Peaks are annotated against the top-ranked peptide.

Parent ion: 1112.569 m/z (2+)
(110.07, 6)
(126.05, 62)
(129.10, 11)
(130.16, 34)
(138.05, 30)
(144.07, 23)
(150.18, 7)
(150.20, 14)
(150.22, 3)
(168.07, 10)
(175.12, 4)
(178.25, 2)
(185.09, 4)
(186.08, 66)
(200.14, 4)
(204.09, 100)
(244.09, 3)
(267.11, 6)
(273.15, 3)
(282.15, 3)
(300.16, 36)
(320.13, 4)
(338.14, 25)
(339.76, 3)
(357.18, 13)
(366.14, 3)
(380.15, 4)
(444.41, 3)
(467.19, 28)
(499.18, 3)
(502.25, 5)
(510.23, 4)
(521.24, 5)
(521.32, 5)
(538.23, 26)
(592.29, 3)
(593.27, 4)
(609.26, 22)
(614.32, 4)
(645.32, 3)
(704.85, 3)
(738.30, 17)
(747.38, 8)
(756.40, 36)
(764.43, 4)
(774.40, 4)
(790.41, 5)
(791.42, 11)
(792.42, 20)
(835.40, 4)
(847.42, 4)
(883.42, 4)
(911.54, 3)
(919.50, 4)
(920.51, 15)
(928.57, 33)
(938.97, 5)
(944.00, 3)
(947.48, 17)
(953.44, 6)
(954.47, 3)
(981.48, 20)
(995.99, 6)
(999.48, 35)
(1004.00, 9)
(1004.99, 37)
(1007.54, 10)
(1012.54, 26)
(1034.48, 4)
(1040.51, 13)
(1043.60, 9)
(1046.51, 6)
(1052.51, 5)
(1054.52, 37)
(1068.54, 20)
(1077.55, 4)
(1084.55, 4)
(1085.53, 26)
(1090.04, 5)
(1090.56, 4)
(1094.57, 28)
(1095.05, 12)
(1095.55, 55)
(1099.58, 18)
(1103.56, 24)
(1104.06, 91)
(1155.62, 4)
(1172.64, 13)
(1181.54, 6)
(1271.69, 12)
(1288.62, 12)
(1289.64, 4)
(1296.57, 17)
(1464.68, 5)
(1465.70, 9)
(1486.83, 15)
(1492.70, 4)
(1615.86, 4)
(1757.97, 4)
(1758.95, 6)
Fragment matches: p-17^2+ = 1104.06, b18^2+ = 1004.99, b19^2+ = 1054.52, y8 = 928.57, b4 = 467.19, b5 = 538.23, y18^2+ = 1012.54, b3 = 338.14, p-18^2+ = 1103.56, b6 = 609.26, y19-17^2+ = 1068.54, b7 = 738.30, b17^2+ = 947.48, b12 = 1296.57, y13 = 1486.83, y10 = 1172.64, y11 = 1271.69, y9 = 1043.60, y18-17^2+ = 1004.00, b11 = 1181.54, immonium H = 110.07, b18-18^2+ = 995.99, b9 = 953.44, b10 = 1052.51, b17-17^2+ = 938.97, y14 = 1615.86, y16 = 1757.97, b16^2+ = 883.42, b10-18 = 1034.48, a5 = 510.23, b3-18 = 320.13, y10-17 = 1155.62, y17^2+ = 944.00, y8-17 = 911.54
Call: AEHEAAESKVEDNRAKKDVV-[Amidated]
Probability correct: 99%
PTMs: amidation on the C-terminus
Elemental formula: C92H154N30O34
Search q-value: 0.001
Source protein: Prisilkin-39-like (LOC103518540, A0A1S3DIT0)
Position in protein: 30-49
Organism: Diaphorina citri
Observed mass: 2223.123 Da
Order taken from the database: A1-E2, S8-K9, N13-K16

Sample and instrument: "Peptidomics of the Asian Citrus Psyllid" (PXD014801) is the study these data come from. The sample under study is from Diaphorina citri. No protease was added before measurement. Instrument: Orbitrap Fusion Lumos.